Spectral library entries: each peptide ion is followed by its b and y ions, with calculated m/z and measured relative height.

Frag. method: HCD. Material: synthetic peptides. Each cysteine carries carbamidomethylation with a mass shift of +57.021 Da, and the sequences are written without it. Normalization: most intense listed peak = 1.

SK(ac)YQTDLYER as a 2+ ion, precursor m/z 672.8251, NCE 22
258.145 [1.00] [b2]
1087.505 [0.93] [y8]
924.442 [0.34] [y7]
421.208 [0.31] [b3]
796.384 [0.30] [y6]
467.225 [0.15] [y3]
695.336 [0.15] [y5]
549.267 [0.11] [b4]
304.162 [0.09] [y2]
580.309 [0.08] [y4]
629.309 [0.07] [y9++]
175.119 [0.06] [y1]
544.256 [0.06] [y8++]
650.314 [0.06] [b5]
878.425 [0.04] [b7]
765.341 [0.03] [b6]
1041.489 [0.03] [b8]
1170.531 [0.02] [b9]

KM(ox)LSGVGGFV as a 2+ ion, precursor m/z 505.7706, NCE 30
746.387 [1.00] [b8]
118.086 [0.48] [y1]
265.155 [0.36] [y2]
893.455 [0.36] [b9]
632.344 [0.21] [b6]
345.186 [0.14] [b7++]
689.365 [0.11] [b7]
373.697 [0.08] [b8++]
389.222 [0.06] [b3]
533.275 [0.05] [b5]
379.198 [0.04] [y4]
476.254 [0.04] [b4]
276.138 [0.03] [b2]
316.675 [0.03] [b6++]
322.176 [0.02] [y3]
622.320 [0.02] [y7]
735.404 [0.02] [y8]

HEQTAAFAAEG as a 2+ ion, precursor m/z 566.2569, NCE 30
638.289 [1.00] [b6]
785.358 [0.98] [b7]
856.395 [0.95] [b8]
428.701 [0.78] [b8++]
393.182 [0.66] [b7++]
927.432 [0.62] [b9]
319.648 [0.26] [b6++]
205.082 [0.23] [y2]
567.252 [0.19] [b5]
276.119 [0.16] [y3]
267.109 [0.07] [b2]
464.220 [0.06] [b9++]
347.156 [0.05] [y4]
395.167 [0.05] [b3]
496.215 [0.05] [b4]
284.130 [0.03] [b5++]
494.225 [0.03] [y5]

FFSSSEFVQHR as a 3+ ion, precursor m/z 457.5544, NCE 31
440.236 [1.00] [y3]
175.119 [0.49] [y1]
686.373 [0.38] [y5]
539.305 [0.35] [y4]
312.178 [0.24] [y2]
538.760 [0.24] [y9++]
902.448 [0.18] [y7]
815.416 [0.13] [y6]
451.728 [0.12] [y7++]
495.244 [0.12] [y8++]
295.144 [0.09] [b2]
989.480 [0.08] [y8]
343.690 [0.07] [y5++]
612.294 [0.07] [y10++]
1076.512 [0.04] [y9]
408.212 [0.03] [y6++]
270.156 [0.02] [y4++]
685.283 [0.02] [b6]

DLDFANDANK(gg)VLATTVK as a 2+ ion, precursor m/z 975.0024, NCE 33
344.145 [1.00] [b3]
632.398 [0.48] [y6]
519.314 [0.43] [y5]
229.118 [0.39] [b2]
731.466 [0.34] [y7]
1387.754 [0.33] [y12]
448.277 [0.30] [y4]
1273.711 [0.25] [y11]
1158.684 [0.24] [y10]
1458.791 [0.24] [y13]
1087.647 [0.22] [y9]
347.229 [0.17] [y3]
147.113 [0.16] [y1]
491.214 [0.15] [b4]
973.604 [0.15] [y8]
246.181 [0.14] [y2]
562.251 [0.12] [b5]
729.899 [0.08] [y13++]
803.433 [0.06] [y14++]
694.381 [0.05] [y12++]
791.321 [0.05] [b7]
862.358 [0.05] [b8]
637.359 [0.04] [y11++]
860.947 [0.04] [y15++]
1218.539 [0.04] [b10]
1317.607 [0.04] [b11]
676.294 [0.03] [b6]
1605.859 [0.03] [y14]
487.306 [0.02] [y8++]
579.846 [0.02] [y10++]
609.773 [0.02] [b10++]
715.849 [0.02] [b12++]
976.401 [0.02] [b9]
1720.886 [0.02] [y15]

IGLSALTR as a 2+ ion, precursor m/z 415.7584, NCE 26
717.425 [1.00] [y7]
547.320 [0.74] [y5]
660.404 [0.31] [y6]
460.288 [0.22] [y4]
171.113 [0.20] [b2]
389.251 [0.10] [y3]
330.706 [0.08] [y6++]
284.197 [0.07] [b3]
276.167 [0.04] [y2]
175.119 [0.02] [y1]
371.229 [0.02] [b4]
442.266 [0.01] [b5]

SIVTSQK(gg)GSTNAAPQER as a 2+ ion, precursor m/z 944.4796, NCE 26
529.273 [1.00] [y4]
1030.491 [0.60] [y10]
1359.686 [0.41] [b13]
794.887 [0.38] [y14++]
844.422 [0.31] [y15++]
600.310 [0.23] [y5]
858.468 [0.22] [b7]
1272.629 [0.22] [y11]
744.363 [0.18] [y13++]
886.438 [0.16] [y8]
973.470 [0.13] [y9]
1487.720 [0.13] [y13]
300.192 [0.11] [b3]
671.347 [0.11] [y6]
201.123 [0.10] [b2]
785.390 [0.10] [y7]
1400.688 [0.10] [y12]
700.847 [0.09] [y12++]
1288.649 [0.09] [b12]
175.119 [0.08] [y1]
1588.767 [0.07] [y14]
401.239 [0.06] [b4]
616.330 [0.04] [b6]